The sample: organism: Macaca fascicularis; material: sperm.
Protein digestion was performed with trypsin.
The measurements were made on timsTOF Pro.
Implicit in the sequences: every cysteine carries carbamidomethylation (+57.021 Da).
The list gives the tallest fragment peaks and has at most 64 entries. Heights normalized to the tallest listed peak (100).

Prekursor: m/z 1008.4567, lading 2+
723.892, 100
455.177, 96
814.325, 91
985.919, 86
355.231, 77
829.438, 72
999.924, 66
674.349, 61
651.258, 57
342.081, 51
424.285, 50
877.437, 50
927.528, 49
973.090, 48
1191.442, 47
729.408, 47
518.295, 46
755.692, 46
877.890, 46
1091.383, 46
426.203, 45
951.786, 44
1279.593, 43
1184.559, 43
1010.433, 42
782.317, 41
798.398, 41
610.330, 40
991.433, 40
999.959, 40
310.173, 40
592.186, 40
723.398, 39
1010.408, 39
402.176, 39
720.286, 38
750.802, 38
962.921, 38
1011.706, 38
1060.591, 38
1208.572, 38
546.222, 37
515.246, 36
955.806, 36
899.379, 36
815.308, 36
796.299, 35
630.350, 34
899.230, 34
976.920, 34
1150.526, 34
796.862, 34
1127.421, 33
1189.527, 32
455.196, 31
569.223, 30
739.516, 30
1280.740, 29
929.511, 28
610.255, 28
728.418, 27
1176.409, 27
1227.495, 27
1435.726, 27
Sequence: ALGLLCVVTNCGEGM[Oxidation]DYK (toss-up)
Observed mass: 2014.899 Da
Interpreted peaks: 310.17 -> y2; 815.31 -> y7; 355.23 -> b4; 927.53 -> b9; 610.33 -> b6-H2O; 1184.56 -> b11-NH3; 999.96 -> precursor-NH3^2+